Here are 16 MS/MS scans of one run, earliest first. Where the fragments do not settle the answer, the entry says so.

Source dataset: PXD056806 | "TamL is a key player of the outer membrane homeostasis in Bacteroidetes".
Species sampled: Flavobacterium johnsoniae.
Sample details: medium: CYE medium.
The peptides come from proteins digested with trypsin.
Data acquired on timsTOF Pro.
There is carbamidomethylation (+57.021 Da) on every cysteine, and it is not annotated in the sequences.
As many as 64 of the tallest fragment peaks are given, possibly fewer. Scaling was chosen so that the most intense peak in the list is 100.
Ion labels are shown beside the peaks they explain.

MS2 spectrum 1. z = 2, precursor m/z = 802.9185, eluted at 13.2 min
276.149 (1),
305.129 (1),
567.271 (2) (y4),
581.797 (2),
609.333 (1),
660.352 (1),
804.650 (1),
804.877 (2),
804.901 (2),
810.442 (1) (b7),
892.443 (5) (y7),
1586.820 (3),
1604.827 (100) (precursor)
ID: NIDNKKPIDYQEK
Confidence: fairly high, 90%
Mods: none | Formula: C70H113N19O24 | Bond coverage: 3 of 12 | Source protein: Putative MetA-pathway of phenol degradation (SAMN05444388_105168, A0A1M5NYD2) | Neutral mass: 1603.822 Da | Order taken from the database: N1-K6, I8-D9, Y10-K13

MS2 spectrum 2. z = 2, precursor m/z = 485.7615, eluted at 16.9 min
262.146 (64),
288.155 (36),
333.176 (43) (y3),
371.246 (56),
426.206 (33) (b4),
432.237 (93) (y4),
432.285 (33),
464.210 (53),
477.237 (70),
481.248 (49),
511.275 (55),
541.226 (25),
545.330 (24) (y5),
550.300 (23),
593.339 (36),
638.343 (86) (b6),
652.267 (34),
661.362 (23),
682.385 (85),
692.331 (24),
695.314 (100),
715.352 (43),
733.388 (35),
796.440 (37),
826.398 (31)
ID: (pyro)-QAKDIVADK
Confidence: fairly high, 90%
Mods: cyclisation to pyroglutamate on the N-terminus | Formula: C42H71N11O15 | Bond coverage: 3 of 8 | Source protein: Small ribosomal subunit protein uS2 (rpsB, A5FJG9) | Neutral mass: 969.508 Da | Order taken from the database: Q1-D4, A7-K9

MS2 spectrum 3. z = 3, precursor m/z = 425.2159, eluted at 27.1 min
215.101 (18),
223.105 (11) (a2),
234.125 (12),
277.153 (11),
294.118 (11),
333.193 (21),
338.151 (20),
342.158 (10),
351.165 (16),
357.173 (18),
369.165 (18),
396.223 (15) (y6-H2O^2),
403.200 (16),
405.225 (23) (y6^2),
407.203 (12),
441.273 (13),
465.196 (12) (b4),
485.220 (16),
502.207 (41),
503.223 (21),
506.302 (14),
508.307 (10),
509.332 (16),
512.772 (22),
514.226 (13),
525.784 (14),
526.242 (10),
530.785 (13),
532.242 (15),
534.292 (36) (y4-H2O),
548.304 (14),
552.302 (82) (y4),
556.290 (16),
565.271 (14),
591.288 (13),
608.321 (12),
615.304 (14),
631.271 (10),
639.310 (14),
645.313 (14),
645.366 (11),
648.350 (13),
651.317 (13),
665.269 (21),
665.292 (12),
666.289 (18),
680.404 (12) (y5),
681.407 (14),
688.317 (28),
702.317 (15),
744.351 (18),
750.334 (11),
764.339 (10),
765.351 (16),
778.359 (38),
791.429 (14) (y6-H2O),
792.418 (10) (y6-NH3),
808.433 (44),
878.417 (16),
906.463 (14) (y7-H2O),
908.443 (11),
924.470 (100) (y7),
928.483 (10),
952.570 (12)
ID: YSVDEKEYIK
Confidence: fairly high, 90%
Mods: none | Formula: C58H88N12O20 | Bond coverage: 4 of 9 | Neutral mass: 1272.626 Da | Order taken from the database: Y1-V3, E7-K10

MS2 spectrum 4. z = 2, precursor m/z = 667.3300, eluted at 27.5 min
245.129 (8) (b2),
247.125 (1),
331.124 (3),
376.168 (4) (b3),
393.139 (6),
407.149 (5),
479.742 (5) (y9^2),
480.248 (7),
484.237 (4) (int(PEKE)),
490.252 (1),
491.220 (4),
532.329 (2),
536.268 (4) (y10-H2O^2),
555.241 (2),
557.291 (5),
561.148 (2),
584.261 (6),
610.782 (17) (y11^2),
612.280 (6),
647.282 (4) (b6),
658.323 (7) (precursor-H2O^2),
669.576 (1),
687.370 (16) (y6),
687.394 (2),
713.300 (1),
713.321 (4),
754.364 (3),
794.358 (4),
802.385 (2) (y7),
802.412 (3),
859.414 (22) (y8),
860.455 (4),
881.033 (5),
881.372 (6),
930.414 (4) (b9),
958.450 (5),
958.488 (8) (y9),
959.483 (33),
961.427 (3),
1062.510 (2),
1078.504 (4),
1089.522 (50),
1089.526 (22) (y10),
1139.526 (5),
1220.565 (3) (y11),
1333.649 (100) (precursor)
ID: LMMVGDGPEKEK
Confidence: high, 99%
Mods: none | Formula: C56H96N14O19S2 | Bond coverage: 7 of 11 | Neutral mass: 1332.645 Da | Order taken from the database: G7-E9, K10-K12

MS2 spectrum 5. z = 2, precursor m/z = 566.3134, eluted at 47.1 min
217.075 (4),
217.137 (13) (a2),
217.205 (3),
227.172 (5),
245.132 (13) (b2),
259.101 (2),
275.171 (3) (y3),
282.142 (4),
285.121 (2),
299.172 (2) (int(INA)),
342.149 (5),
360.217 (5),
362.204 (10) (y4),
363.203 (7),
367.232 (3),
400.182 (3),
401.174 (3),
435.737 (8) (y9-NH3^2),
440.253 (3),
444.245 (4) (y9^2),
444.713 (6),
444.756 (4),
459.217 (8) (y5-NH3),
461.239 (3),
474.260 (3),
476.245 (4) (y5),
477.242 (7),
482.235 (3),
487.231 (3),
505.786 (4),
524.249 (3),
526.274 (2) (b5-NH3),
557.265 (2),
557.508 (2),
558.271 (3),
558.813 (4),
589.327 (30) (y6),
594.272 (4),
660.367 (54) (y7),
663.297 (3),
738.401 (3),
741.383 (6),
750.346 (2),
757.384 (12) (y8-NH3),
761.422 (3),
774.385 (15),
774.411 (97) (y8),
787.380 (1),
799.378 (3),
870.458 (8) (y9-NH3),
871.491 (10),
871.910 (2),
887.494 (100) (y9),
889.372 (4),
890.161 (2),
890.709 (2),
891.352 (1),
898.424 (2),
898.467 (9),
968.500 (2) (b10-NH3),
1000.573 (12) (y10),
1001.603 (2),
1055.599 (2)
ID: MIINALNSGAK
Confidence: high, 99%
Mods: none | Formula: C48H86N14O15S | Bond coverage: 8 of 10 | Neutral mass: 1130.612 Da | Order taken from the database: G9-K11

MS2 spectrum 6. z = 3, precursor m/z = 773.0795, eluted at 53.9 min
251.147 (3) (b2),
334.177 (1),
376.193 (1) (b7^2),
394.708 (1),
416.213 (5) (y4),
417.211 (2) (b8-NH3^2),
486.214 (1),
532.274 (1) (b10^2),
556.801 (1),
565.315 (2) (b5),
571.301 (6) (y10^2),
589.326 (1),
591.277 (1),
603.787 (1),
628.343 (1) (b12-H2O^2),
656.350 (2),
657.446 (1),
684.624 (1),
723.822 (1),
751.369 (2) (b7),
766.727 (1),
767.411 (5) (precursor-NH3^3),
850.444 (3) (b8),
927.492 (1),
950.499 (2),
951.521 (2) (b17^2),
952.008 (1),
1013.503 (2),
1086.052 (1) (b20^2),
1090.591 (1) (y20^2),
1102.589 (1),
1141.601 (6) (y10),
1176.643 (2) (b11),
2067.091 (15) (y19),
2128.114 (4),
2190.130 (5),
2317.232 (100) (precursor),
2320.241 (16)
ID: HITVNGEVVNIPSYHLKPGDK
Confidence: fairly high, 90%
Mods: none | Formula: C104H165N29O31 | Bond coverage: 9 of 20 | Source protein: Small ribosomal subunit protein uS4 (rpsD, A5FN16) | Neutral mass: 2316.217 Da | Order taken from the database: T3-N5, G6-E7, V9-N10, P12-K17, P18-D20

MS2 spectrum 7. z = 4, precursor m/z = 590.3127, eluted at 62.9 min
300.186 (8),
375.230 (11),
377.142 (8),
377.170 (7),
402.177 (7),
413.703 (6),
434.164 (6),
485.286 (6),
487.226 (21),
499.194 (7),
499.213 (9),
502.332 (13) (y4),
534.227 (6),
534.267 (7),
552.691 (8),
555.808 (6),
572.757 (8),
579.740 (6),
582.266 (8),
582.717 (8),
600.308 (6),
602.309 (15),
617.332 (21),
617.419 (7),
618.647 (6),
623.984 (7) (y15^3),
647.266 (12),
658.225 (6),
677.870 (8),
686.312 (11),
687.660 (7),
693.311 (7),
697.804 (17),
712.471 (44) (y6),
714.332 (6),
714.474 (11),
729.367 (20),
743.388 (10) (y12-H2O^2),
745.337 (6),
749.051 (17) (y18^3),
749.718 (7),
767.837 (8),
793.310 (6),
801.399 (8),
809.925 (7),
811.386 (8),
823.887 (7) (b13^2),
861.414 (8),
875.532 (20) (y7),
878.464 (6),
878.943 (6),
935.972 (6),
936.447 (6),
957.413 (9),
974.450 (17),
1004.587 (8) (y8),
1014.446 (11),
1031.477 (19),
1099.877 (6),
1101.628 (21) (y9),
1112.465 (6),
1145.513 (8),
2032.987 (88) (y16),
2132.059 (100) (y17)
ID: IIVYDHNCNKPEYPLTILR
Confidence: high, 99%
Mods: only the fixed ones | Formula: C107H168N28O30S | Bond coverage: 9 of 18 | Source protein: Glucosylceramidase (SAMN05444388_101367, A0A1M5GEC4) | Neutral mass: 2357.222 Da | Order taken from the database: D5-K10, P14-L15, T16-R19

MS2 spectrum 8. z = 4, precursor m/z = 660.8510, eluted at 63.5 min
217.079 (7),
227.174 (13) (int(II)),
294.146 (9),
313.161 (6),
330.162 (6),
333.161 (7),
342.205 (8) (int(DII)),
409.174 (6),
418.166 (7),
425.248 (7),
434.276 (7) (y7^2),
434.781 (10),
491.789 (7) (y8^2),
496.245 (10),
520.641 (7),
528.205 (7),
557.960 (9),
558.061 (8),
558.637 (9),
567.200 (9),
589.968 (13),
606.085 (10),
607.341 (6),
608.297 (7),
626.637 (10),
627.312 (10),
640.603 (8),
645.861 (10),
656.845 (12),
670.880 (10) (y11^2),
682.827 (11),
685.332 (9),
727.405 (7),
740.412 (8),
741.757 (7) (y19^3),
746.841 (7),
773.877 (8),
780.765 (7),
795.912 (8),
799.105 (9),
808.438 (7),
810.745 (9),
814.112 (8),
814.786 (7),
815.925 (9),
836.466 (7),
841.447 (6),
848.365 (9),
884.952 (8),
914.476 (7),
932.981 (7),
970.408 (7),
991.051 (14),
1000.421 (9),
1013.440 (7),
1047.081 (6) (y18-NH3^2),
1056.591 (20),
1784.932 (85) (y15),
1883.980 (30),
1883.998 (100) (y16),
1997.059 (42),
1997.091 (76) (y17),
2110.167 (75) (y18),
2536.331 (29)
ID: NSTDIILVNTNDKTEDRVNLPIR
Confidence: fairly high, 90%
Mods: none | Formula: C111H190N34O40 | Bond coverage: 8 of 22 | Source protein: Hypothetical lipoprotein (Fjoh_1435, A5FK08) | Neutral mass: 2639.375 Da | Order taken from the database: N1-D4, N9-D12, K13-E15, R17-R23

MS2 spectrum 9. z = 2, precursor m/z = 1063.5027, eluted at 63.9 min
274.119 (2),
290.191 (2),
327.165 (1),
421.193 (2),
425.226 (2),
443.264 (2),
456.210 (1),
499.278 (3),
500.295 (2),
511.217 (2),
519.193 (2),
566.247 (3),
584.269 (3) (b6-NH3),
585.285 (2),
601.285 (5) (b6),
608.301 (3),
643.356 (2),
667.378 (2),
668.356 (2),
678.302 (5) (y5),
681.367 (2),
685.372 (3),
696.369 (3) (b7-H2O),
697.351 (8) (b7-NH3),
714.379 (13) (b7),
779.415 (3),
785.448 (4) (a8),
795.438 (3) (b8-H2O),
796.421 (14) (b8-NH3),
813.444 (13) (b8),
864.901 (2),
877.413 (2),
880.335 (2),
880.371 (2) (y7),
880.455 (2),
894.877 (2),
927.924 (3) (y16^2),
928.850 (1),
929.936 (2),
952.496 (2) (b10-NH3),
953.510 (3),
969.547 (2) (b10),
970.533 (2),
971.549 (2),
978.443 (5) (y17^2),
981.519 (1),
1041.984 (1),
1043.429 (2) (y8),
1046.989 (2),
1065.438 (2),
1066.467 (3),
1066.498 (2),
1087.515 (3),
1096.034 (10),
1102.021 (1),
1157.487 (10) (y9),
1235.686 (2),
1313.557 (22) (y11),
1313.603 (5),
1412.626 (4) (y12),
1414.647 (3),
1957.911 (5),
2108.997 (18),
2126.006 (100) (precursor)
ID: GITQSNLVGVNYSDDWTEK
Confidence: high, 99%
Mods: none | Formula: C92H140N24O34 | Bond coverage: 9 of 18 | Source protein: Outer membrane receptor proteins, mostly Fe transport (SAMN05444388_113112, A0A1M5UEQ7) | Neutral mass: 2124.991 Da | Order taken from the database: G1-I2, Q4-N6, G9-V10, S13-D14, D15-K19

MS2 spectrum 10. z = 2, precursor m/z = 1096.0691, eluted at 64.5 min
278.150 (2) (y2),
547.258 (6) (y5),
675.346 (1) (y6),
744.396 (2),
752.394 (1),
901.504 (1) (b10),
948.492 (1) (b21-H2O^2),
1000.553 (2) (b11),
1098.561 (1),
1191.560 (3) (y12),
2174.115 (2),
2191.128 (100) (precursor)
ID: SGVVATATTLVGDGSSLKPGDMK
Confidence: low, 60%
Neutral mass: 2190.124 Da

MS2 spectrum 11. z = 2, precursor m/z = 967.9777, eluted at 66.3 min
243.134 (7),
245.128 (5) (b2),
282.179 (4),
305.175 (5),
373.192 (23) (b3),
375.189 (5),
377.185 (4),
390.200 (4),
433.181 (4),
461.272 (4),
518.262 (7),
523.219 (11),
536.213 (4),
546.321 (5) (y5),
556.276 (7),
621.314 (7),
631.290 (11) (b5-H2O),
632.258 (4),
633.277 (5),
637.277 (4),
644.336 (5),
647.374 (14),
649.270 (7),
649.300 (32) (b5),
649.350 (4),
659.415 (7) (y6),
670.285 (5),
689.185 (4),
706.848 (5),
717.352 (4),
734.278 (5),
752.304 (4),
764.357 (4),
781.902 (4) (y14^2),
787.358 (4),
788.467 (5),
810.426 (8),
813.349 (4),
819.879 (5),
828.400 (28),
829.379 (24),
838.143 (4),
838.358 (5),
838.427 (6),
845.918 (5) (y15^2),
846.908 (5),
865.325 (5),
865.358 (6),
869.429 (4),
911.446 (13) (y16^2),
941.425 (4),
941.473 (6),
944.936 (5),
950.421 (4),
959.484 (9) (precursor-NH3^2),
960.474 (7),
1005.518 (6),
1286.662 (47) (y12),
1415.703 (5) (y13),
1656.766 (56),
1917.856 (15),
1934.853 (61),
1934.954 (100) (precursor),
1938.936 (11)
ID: LMQFEPNASEEIQIASK
Confidence: fairly high, 90%
Mods: none | Formula: C84H135N21O29S | Bond coverage: 7 of 16 | Source protein: DUF4202 domain-containing protein (SAMN05444388_102154, A0A1M5IM70) | Neutral mass: 1933.941 Da | Order taken from the database: P6-E11, Q13-K17
Probably mixed in: YDPFNNNQMYSVNSIK (2+), giving y4 at 461.27, b4 at 523.22, y6 at 647.37, y8 at 941.47

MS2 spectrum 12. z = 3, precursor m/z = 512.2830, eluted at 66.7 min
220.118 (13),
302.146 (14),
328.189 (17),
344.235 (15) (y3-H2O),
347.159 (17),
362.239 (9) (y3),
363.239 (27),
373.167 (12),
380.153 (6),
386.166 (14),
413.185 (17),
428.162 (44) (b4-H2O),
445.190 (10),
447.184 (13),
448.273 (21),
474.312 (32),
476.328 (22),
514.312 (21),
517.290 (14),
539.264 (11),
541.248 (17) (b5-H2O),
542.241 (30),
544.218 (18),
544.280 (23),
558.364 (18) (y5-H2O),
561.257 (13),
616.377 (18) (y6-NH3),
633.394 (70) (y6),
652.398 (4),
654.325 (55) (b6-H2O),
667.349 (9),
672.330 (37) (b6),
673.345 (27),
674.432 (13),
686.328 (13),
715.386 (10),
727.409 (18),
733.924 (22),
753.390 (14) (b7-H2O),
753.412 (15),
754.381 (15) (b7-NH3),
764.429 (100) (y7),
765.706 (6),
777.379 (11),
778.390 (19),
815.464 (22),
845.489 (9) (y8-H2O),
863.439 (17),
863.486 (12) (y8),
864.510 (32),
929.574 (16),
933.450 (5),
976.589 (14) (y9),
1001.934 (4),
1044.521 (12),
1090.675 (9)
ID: QADMLLVMGTISKK
Confidence: fairly high, 90%
Mods: none | Formula: C66H119N17O20S2 | Bond coverage: 5 of 13 | Source protein: NADH-quinone oxidoreductase subunit B (nuoB, A5FKI9) | Neutral mass: 1533.827 Da | Order taken from the database: Q1-L5, G9-I11, S12-K14

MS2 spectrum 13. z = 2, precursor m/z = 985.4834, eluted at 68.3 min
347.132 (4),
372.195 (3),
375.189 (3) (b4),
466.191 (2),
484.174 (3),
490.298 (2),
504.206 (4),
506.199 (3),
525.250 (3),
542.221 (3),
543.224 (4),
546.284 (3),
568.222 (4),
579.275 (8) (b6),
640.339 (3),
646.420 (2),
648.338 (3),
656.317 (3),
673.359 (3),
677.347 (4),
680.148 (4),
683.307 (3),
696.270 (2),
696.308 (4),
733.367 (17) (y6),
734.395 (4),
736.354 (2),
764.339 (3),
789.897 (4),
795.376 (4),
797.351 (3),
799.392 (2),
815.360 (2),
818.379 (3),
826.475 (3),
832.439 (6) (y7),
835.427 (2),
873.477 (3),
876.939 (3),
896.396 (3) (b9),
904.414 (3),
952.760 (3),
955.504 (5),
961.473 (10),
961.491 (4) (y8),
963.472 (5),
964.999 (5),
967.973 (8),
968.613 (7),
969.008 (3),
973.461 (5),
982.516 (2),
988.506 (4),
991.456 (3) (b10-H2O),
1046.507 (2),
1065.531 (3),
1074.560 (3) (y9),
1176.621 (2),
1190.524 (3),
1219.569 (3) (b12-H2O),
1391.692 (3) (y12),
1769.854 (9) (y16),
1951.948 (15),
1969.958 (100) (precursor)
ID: SLSSGFDTTLEVDQETLK
Confidence: fairly high, 90%
Mods: none | Formula: C84H136N20O34 | Bond coverage: 7 of 17 | Source protein: UDP-glucose/GDP-mannose dehydrogenase (Fjoh_0356, A5FN34) | Neutral mass: 1968.952 Da | Order taken from the database: S1-L2, G5-F6, D7-T9, D13-K18

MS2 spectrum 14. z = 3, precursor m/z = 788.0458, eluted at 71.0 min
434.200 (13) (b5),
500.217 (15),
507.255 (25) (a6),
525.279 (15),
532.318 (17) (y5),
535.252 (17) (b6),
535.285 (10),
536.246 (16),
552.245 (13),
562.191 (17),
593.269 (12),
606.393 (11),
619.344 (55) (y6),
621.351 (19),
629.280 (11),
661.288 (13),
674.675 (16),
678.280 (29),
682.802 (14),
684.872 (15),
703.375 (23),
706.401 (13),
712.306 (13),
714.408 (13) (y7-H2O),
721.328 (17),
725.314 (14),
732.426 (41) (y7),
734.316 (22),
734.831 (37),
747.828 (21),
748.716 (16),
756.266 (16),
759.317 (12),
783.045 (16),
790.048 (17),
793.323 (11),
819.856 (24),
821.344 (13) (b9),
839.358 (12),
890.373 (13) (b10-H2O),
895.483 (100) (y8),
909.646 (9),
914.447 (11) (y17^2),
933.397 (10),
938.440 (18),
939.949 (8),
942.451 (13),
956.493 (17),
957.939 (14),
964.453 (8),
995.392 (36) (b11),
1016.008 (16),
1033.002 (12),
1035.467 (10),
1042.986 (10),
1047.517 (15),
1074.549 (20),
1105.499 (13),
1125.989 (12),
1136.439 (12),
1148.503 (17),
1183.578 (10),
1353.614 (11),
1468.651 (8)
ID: GGYGVTGNDSSPDFLYLSTIGNK
Confidence: fairly high, 90%
Mods: none | Formula: C104H156N26O37 | Bond coverage: 8 of 22 | Source protein: TonB-linked outer membrane protein, SusC/RagA family (SAMN05444388_101374, A0A1M5GE35) | Neutral mass: 2361.116 Da | Order taken from the database: G1-V5, G7-D9, P12-L15, T19-K23

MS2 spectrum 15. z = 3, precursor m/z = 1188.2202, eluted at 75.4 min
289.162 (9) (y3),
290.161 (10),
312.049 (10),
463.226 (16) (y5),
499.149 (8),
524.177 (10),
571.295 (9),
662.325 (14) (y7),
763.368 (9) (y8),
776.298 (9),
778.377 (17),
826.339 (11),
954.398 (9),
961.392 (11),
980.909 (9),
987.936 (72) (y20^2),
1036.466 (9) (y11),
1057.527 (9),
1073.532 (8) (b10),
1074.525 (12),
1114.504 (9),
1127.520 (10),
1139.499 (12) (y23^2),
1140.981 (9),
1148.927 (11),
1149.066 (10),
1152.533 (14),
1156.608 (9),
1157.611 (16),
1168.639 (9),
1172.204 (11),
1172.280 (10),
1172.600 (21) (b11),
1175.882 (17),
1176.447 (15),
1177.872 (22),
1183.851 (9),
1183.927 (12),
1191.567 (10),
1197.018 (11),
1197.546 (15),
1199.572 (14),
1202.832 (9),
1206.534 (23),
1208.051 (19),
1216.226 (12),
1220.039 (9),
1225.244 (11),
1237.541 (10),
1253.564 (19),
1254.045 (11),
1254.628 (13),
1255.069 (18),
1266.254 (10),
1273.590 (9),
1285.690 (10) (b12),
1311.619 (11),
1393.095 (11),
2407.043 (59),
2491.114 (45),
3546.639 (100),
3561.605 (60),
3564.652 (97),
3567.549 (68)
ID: AIGQSNEM(ox)LIVIDGMPINNGNNTNDGTTAQSSGGR
Confidence: fairly high, 85%
Could also be: AIGQSNEMLIVIDGM(ox)PINNGNNTNDGTTAQSSGGR [very low, 5%]
These differ only in where the modification sits.
Mods: oxidation on M8 | Formula: C142H236N46O57S2 | Bond coverage: 9 of 34 | Source protein: SusC-like TonB-dependent receptor (Fjoh_0403, A5FMY7) | Neutral mass: 3561.639 Da | Order taken from the database: A1-I10, D13-M15, P16-N24, D25-T27, A29-Q30, G33-R35

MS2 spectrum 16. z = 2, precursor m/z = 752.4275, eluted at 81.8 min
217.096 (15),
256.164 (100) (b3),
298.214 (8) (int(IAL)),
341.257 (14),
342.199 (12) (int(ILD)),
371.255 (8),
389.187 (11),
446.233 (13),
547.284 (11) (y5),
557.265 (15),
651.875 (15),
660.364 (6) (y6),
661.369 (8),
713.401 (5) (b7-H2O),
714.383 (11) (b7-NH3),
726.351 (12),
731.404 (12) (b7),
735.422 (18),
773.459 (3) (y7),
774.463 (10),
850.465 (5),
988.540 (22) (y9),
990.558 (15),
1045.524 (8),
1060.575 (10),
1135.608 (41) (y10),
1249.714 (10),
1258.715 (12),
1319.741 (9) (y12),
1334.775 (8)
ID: AIALFNTILDTVGR
Confidence: high, 99%
Mods: none | Formula: C68H114N18O20 | Bond coverage: 7 of 13 | Source protein: Endothelin-converting enzyme/putative endopeptidase (SAMN05444388_108136, A0A1M5RHI3) | Neutral mass: 1502.840 Da | Order taken from the database: A1-I2, N6-T7, D10-R14